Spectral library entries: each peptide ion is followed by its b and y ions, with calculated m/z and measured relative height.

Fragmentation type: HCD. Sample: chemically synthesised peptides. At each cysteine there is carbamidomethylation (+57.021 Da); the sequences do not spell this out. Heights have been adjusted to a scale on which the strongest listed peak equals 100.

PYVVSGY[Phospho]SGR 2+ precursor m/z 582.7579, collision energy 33
175.119 (12%) <y1>
232.140 (2%) <y2>
261.123 (100%) <b2>
319.172 (2%) <y3>
360.192 (55%) <b3>
459.260 (6%) <b4>
562.202 (2%) <y4>
619.224 (23%) <y5>
706.256 (78%) <y6>
805.324 (73%) <y7>
904.392 (67%) <y8>
1067.456 (17%) <y9>

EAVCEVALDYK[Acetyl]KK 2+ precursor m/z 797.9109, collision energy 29
147.113 (9%) <y1>
201.087 (60%) <b2>
275.208 (16%) <y2>
300.155 (23%) <b3>
445.313 (14%) <y3>
460.186 (18%) <b4>
568.322 (4%) <y9++>
589.229 (23%) <b5>
608.377 (38%) <y4>
648.337 (55%) <y10++>
688.297 (13%) <b6>
697.871 (46%) <y11++>
723.404 (41%) <y5>
733.390 (12%) <y12++>
759.334 (8%) <b7>
836.488 (45%) <y6>
872.418 (5%) <b8>
907.525 (100%) <y7>
987.445 (4%) <b9>
1006.593 (56%) <y8>
1135.636 (42%) <y9>
1295.666 (47%) <y10>
1394.735 (7%) <y11>

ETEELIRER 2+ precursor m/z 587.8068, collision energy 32
175.119 (76%) <y1>
231.098 (26%) <b2>
287.177 (4%) <y4++>
304.162 (20%) <y2>
343.719 (41%) <y5++>
360.140 (12%) <b3>
408.240 (58%) <y6++>
460.263 (9%) <y3>
472.762 (17%) <y7++>
489.183 (10%) <b4>
523.285 (100%) <y8++>
573.347 (10%) <y4>
602.267 (7%) <b5>
686.431 (8%) <y5>
815.473 (8%) <y6>
871.452 (12%) <b7>
944.516 (9%) <y7>
1000.495 (23%) <b8>

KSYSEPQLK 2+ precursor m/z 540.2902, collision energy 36
147.113 (28%) <y1>
216.134 (7%) <b2>
260.197 (24%) <y2>
379.198 (3%) <b3>
388.255 (4%) <y3>
466.230 (2%) <b4>
485.308 (100%) <y4>
595.272 (23%) <b5>
614.351 (6%) <y5>
692.325 (5%) <b6>
701.383 (24%) <y6>
820.384 (20%) <b7>
864.446 (26%) <y7>
933.468 (11%) <b8>
951.478 (51%) <y8>

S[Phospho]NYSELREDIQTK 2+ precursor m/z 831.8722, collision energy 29
147.113 (34%) <y1>
248.160 (100%) <y2>
376.219 (28%) <y3>
445.112 (9%) <b3>
489.303 (80%) <y4>
501.783 (10%) <y8++>
604.330 (8%) <y5>
609.820 (34%) <y10++>
691.352 (32%) <y11++>
733.373 (24%) <y6>
748.373 (98%) <y12++>
758.819 (8%) <b12++>
889.474 (11%) <y7>
1002.558 (21%) <y8>
1059.414 (7%) <b8>
1131.600 (15%) <y9>
1174.441 (41%) <b9>
1218.632 (31%) <y10>
1287.525 (22%) <b10>
1415.584 (29%) <b11>

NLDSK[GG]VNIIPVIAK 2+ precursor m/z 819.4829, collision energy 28
147.113 (5%) <y1>
218.150 (20%) <y2>
228.134 (19%) <b2>
331.234 (14%) <y3>
343.161 (8%) <b3>
430.193 (6%) <b4>
430.302 (2%) <y4>
527.355 (100%) <y5>
604.890 (4%) <y10++>
640.439 (27%) <y6>
648.406 (15%) <y11++>
672.331 (12%) <b5>
705.919 (22%) <y12++>
710.912 (1%) <b12++>
753.523 (7%) <y7>
762.461 (30%) <y13++>
771.400 (22%) <b6>
867.566 (52%) <y8>
885.442 (6%) <b7>
966.635 (48%) <y9>
998.527 (17%) <b8>
1111.611 (47%) <b9>
1208.772 (9%) <y10>
1295.805 (13%) <y11>
1307.732 (7%) <b11>
1410.832 (12%) <y12>
1420.816 (8%) <b12>
1491.853 (2%) <b13>

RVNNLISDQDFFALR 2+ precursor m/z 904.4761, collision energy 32
175.119 (18%) <y1>
288.203 (2%) <y2>
359.240 (2%) <y3>
370.220 (2%) <b3>
484.263 (2%) <b4>
506.309 (2%) <y4>
578.291 (3%) <b10++>
597.347 (3%) <b5>
651.826 (3%) <b11++>
653.377 (50%) <y5>
710.431 (9%) <b6>
725.360 (2%) <b12++>
768.404 (2%) <y6>
797.463 (2%) <b7>
896.462 (100%) <y7>
912.490 (41%) <b8>
1011.489 (2%) <y8>
1040.548 (2%) <b9>
1098.521 (6%) <y9>
1155.575 (38%) <b10>
1211.605 (5%) <y10>
1302.644 (5%) <b11>
1324.690 (2%) <y11>
1438.733 (1%) <y12>
1449.712 (3%) <b12>
1520.749 (2%) <b13>
1633.833 (3%) <b14>
1651.844 (2%) <y14>

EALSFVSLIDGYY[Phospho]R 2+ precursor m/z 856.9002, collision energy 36
175.119 (18%) <y1>
201.087 (36%) <b2>
314.171 (7%) <b3>
401.203 (7%) <b4>
638.233 (100%) <y4>
753.260 (43%) <y5>
866.344 (41%) <y6>
979.428 (27%) <y7>
1066.460 (83%) <y8>
1165.529 (34%) <y9>
1312.597 (14%) <y10>
1399.629 (14%) <y11>